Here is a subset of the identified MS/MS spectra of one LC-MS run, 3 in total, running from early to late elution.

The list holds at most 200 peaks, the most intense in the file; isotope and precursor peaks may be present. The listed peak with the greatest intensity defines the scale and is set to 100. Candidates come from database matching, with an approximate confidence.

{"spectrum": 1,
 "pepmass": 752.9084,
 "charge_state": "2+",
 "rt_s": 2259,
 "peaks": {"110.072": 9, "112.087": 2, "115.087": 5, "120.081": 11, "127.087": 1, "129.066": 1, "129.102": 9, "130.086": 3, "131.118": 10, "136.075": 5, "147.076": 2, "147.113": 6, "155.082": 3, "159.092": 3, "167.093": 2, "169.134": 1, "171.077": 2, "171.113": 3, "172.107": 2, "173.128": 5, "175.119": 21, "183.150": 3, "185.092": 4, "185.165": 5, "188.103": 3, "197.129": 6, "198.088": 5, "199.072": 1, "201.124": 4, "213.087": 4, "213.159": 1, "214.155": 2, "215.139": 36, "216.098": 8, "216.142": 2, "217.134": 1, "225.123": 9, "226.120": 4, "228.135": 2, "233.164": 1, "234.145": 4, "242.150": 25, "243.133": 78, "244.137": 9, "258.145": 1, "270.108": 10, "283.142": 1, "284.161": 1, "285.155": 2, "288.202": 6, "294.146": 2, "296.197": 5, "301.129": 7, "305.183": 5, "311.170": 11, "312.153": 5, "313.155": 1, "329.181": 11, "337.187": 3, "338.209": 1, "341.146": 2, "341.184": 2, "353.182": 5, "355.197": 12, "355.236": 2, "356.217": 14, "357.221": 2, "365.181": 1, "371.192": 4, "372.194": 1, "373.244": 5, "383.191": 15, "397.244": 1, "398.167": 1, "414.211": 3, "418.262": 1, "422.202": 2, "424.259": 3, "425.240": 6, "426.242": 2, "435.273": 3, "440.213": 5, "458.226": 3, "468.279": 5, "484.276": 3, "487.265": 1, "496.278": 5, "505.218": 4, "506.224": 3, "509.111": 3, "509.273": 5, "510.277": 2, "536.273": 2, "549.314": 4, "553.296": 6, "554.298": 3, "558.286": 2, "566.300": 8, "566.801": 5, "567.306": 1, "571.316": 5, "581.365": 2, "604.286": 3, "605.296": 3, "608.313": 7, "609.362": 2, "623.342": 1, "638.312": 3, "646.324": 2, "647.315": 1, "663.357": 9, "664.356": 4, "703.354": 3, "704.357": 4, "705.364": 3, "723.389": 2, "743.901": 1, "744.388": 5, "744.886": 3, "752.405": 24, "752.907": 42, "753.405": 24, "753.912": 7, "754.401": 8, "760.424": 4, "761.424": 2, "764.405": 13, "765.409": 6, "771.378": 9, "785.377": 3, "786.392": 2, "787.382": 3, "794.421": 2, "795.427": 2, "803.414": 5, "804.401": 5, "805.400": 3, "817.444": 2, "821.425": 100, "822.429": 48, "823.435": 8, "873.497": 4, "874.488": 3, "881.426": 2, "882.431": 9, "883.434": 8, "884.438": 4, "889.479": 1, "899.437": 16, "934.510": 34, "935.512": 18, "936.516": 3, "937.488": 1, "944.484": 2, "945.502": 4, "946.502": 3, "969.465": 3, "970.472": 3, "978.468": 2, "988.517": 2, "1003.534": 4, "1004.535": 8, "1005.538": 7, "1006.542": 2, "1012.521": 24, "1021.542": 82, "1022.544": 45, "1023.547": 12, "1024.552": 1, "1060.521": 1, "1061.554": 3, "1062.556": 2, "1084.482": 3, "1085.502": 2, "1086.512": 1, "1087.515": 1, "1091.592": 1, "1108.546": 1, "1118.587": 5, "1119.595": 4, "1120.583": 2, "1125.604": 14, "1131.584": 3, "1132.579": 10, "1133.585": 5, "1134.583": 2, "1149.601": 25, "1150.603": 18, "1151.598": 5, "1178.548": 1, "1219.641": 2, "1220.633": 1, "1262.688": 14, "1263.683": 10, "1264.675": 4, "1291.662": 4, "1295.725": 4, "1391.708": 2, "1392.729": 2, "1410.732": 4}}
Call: LELQSIGTNNFLR (prob. 0.99)
Chemical formula: C66H109N19O21
Order not fixed by the main ion series: L1-E2
Peak identities: 175.12 -> y1 +R | 288.20 -> y2 +L | 435.27 -> y3 +F | 549.31 -> y4 +N | 663.36 -> y5 +N | 764.41 -> y6 +T | 821.43 -> y7 +G | 934.51 -> y8 +I | 1021.54 -> y9 +S | 1149.60 -> y10 +Q | 1262.69 -> y11 +L | 243.13 -> b2 +LE | 356.22 -> b3 +L | 484.28 -> b4 +Q | 803.41 -> y7-H2O | 804.40 -> y7-NH3 | 1003.53 -> y9-H2O | 1131.58 -> y10-H2O | 1132.58 -> y10-NH3 | 566.30 -> y10-H2O²⁺ | 225.12 -> b2-H2O | 338.21 -> b3-H2O | 553.30 -> b5-H2O | 215.14 -> a2 | 743.90 -> precursor-H2O²⁺ | 752.91 -> precursor²⁺ | 171.11 -> int(IG) | 173.13 -> int(SI-CO) | 188.10 -> int(QS-CO) | 198.09 -> int(QS-H2O) | 201.12 -> int(SI) | 214.16 -> int(LQ-CO) | 216.10 -> int(QS) | 242.15 -> int(LQ) | 258.15 -> int(SIG) | 311.17 -> int(LQS-H2O) | 329.18 -> int(LQS) | 353.18 -> int(ELQ-H2O) | 371.19 -> int(ELQ) | 458.23 -> int(ELQS) | 112.09 -> imm R-NH3 | 120.08 -> imm F | 216.14 -> a2 iso1 | 244.14 -> b2 iso1 | 357.22 -> b3 iso1 | 372.19 -> int(ELQ) iso1 | 554.30 -> b5-H2O iso1 | 566.80 -> y10-H2O²⁺ iso1 | 567.31 -> y10-H2O²⁺ iso2 | 664.36 -> y5 iso1 | 753.41 -> precursor²⁺ iso1 | 753.91 -> precursor²⁺ iso2 | 765.41 -> y6 iso1 | 805.40 -> y7-NH3 iso1 | 822.43 -> y7 iso1 | 823.44 -> y7 iso2 | 935.51 -> y8 iso1 | 936.52 -> y8 iso2 | 1022.54 -> y9 iso1 | 1023.55 -> y9 iso2 | 1024.55 -> y9 iso3 | 1133.59 -> y10-NH3 iso1 | 1134.58 -> y10-NH3 iso2 | 1150.60 -> y10 iso1 | 1151.60 -> y10 iso2 | 1263.68 -> y11 iso1

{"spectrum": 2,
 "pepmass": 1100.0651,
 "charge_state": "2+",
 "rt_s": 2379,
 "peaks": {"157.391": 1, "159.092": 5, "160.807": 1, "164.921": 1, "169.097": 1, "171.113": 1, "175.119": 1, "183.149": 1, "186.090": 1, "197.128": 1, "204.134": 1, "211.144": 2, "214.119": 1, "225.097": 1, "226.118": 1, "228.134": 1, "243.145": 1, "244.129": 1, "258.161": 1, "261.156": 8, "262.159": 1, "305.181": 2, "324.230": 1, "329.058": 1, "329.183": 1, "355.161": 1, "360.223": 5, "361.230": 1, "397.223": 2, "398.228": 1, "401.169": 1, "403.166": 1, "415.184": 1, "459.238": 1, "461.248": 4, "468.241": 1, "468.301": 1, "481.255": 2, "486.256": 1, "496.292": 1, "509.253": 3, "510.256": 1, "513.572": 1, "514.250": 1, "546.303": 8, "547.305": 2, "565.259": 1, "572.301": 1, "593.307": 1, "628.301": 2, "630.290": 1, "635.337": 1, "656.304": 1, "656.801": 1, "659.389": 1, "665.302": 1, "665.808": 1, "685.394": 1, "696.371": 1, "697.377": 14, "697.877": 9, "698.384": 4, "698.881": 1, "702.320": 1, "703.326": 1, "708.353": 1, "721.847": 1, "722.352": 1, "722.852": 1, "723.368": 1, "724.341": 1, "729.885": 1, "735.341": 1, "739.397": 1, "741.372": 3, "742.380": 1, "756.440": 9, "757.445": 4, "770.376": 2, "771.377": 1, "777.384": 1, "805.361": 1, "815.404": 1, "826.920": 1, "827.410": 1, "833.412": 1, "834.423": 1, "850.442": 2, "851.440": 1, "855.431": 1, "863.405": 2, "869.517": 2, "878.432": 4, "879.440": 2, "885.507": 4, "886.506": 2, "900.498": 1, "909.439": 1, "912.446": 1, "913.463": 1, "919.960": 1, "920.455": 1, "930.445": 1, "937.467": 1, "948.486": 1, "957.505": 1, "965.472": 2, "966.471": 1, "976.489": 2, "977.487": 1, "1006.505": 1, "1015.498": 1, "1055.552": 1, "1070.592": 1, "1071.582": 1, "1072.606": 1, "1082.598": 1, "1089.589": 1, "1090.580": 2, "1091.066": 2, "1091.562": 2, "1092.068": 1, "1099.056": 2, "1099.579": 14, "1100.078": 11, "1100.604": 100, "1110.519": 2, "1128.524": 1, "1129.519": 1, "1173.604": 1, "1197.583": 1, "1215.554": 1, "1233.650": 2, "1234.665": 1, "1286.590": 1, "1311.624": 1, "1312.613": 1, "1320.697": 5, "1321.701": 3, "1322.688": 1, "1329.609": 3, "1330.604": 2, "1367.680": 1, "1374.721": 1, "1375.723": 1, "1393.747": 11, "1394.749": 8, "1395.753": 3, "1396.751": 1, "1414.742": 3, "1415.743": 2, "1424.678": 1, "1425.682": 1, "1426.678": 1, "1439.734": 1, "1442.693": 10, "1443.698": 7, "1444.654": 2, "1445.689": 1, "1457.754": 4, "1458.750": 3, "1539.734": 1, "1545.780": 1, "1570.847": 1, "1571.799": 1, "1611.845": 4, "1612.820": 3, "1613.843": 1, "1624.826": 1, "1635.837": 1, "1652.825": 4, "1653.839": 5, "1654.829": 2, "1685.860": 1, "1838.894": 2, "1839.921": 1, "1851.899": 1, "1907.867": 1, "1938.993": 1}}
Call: AVDDLNLHSYSNLPIWVNK isolated at M+1 (prob. 0.90)
Chemical formula: C100H152N26O30
Order not fixed by the main ion series: A1-V2, N18-K19
Peak identities: 261.16 -> y2 +NK | 360.22 -> y3 +V | 546.30 -> y4 +W | 659.39 -> y5 +I | 756.44 -> y6 +P | 869.52 -> y7 +L | 1070.59 -> y9 +SN | 1233.65 -> y10 +Y | 1320.70 -> y11 +S | 1457.75 -> y12 +H | 1570.85 -> y13 +L | 171.11 -> b2 +AV | 401.17 -> b4 +DD | 514.25 -> b5 +L | 628.30 -> b6 +N | 741.37 -> b7 +L | 878.43 -> b8 +H | 965.47 -> b9 +S | 1128.52 -> b10 +Y | 1215.55 -> b11 +S | 1329.61 -> b12 +N | 665.30 -> b12²⁺ | 1442.69 -> b13 +L | 721.85 -> b13²⁺ | 1539.73 -> b14 +P | 770.38 -> b14²⁺ | 1652.83 -> b15 +I | 826.92 -> b15²⁺ | 1838.89 -> b16 +W | 919.96 -> b16²⁺ | 243.15 -> y2-H2O | 244.13 -> y2-NH3 | 1439.73 -> y12-H2O | 834.42 -> y14-NH3²⁺ | 948.49 -> y16-NH3²⁺ | 1055.55 -> y18-NH3²⁺ | 723.37 -> b7-H2O | 724.34 -> b7-NH3 | 1110.52 -> b10-H2O | 656.30 -> b12-H2O²⁺ | 656.80 -> b12-NH3²⁺ | 1424.68 -> b13-H2O | 1425.68 -> b13-NH3 | 486.26 -> a5 | 850.44 -> a8 | 937.47 -> a9 | 1624.83 -> a15 | 1090.58 -> precursor-H2O²⁺ | 1091.07 -> precursor-NH3²⁺ | 183.15 -> int(LP-CO) | 211.14 -> int(LP) | 214.12 -> int(VN) | 225.10 -> int(HS) | 228.13 -> int(LN) | 324.23 -> int(LPI) | 397.22 -> int(PIW) | 496.29 -> int(PIWV) | 159.09 -> imm W | 262.16 -> y2 iso1 | 361.23 -> y3 iso1 | 398.23 -> int(PIW) iso1 | 547.31 -> y4 iso1 | 665.81 -> b12²⁺ iso1 | 722.35 -> b13²⁺ iso1 | 722.85 -> b13²⁺ iso2 | 742.38 -> b7 iso1 | 757.45 -> y6 iso1 | 851.44 -> a8 iso1 | 879.44 -> b8 iso1 | 920.46 -> b16²⁺ iso1 | 966.47 -> b9 iso1 | 1091.56 -> precursor-NH3²⁺ iso1 | 1092.07 -> precursor-NH3²⁺ iso2 | 1129.52 -> b10 iso1 | 1321.70 -> y11 iso1 | 1330.60 -> b12 iso1 | 1426.68 -> b13-NH3 iso1 | 1443.70 -> b13 iso1 | 1458.75 -> y12 iso1 | 1653.84 -> b15 iso1 | 1654.83 -> b15 iso2

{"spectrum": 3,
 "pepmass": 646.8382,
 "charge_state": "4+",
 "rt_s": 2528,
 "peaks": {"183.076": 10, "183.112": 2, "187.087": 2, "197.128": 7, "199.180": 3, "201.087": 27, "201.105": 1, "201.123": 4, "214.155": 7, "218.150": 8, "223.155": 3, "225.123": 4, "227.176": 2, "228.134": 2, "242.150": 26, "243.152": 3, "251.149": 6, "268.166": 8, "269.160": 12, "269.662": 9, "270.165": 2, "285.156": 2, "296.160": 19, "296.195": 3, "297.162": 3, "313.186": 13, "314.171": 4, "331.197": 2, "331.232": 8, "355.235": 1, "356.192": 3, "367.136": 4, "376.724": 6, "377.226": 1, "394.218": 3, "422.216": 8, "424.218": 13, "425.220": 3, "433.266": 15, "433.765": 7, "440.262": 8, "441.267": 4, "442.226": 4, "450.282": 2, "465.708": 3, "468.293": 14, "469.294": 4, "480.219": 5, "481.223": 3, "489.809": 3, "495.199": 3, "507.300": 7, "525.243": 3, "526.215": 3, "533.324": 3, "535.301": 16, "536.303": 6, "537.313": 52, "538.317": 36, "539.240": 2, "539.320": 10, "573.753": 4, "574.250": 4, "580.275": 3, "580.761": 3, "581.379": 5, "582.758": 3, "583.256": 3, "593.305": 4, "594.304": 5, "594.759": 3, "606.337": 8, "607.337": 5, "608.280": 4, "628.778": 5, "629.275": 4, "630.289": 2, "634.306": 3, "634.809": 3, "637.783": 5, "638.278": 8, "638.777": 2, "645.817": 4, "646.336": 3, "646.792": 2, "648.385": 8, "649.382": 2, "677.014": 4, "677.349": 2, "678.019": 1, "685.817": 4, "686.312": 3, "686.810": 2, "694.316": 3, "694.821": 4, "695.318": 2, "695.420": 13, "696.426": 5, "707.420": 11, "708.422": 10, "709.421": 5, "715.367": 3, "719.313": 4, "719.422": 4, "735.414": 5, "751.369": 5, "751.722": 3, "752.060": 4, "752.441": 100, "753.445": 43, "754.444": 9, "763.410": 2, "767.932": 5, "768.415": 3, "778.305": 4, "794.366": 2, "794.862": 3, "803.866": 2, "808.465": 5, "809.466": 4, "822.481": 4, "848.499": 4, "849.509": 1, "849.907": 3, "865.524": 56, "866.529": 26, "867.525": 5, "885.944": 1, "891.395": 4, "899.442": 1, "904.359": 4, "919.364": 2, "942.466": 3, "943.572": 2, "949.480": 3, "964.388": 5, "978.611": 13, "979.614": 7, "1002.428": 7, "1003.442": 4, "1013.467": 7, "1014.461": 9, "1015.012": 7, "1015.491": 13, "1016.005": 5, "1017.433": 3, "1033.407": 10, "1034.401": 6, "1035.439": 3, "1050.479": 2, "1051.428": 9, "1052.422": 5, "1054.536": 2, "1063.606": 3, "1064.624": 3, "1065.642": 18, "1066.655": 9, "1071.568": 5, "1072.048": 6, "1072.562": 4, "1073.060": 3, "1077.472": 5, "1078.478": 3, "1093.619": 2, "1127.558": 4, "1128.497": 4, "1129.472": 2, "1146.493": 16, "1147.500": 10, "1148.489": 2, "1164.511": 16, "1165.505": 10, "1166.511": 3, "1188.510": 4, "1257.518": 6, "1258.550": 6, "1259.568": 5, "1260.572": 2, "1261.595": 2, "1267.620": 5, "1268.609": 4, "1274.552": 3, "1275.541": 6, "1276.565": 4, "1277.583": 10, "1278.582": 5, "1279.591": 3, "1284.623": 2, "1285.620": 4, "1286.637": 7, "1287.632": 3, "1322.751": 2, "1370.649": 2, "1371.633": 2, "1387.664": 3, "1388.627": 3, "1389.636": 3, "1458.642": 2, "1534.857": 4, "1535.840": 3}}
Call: EALQINQDHPDAWSLIGNLHLAK isolated at M+1 (prob. 0.90)
Chemical formula: C115H179N33O35
Order not fixed by the main ion series: E1-A2, N6-D11, A12-W13, A22-K23
Peak identities: 218.15 -> y2 +AK | 331.23 -> y3 +L | 468.29 -> y4 +H | 581.38 -> y5 +L | 695.42 -> y6 +N | 752.44 -> y7 +G | 376.72 -> y7²⁺ | 865.52 -> y8 +I | 433.27 -> y8²⁺ | 978.61 -> y9 +L | 489.81 -> y9²⁺ | 1065.64 -> y10 +S | 533.32 -> y10²⁺ | 1322.75 -> y12 +AW | 1015.01 -> y18²⁺ | 677.01 -> y18³⁺ | 1071.57 -> y19²⁺ +I | 201.09 -> b2 +EA | 314.17 -> b3 +L | 442.23 -> b4 +Q | 201.12 -> y2-NH3 | 450.28 -> y4-H2O | 735.41 -> y7-NH3 | 848.50 -> y8-NH3 | 949.48 -> y17-NH3²⁺ | 183.08 -> b2-H2O | 296.16 -> b3-H2O | 424.22 -> b4-H2O | 794.37 -> b14-H2O²⁺ | 794.86 -> b14-NH3²⁺ | 199.18 -> int(LI-CO) | 214.16 -> int(LQ-CO) | 223.16 -> int(LH-CO) | 227.18 -> int(LI) | 228.13 -> int(IN) | 242.15 -> int(LQ) | 251.15 -> int(LH) | 285.16 -> int(IGN) | 313.19 -> int(ALQ) | 355.24 -> int(LQI) | 356.19 -> int(QIN) | 422.22 -> int(GNLH) | 243.15 -> int(LQ) iso1 | 297.16 -> b3-H2O iso1 | 377.23 -> y7²⁺ iso1 | 425.22 -> b4-H2O iso1 | 433.77 -> y8²⁺ iso1 | 469.29 -> y4 iso1 | 677.35 -> y18³⁺ iso1 | 696.43 -> y6 iso1 | 753.45 -> y7 iso1 | 754.44 -> y7 iso2 | 849.51 -> y8-NH3 iso1 | 866.53 -> y8 iso1 | 867.53 -> y8 iso2 | 979.61 -> y9 iso1 | 1066.66 -> y10 iso1

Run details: Sample from Homo sapiens. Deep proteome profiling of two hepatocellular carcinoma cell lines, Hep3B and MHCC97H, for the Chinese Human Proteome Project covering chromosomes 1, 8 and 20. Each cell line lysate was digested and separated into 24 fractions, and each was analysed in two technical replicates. Experimental condition: run type: fraction series; strain: Hep3B; material: cells; health: hepatocellular carcinoma; method: Q Exactive, data-dependent LC-MS/MS; fraction: fraction 13. Dissociation method: HCD.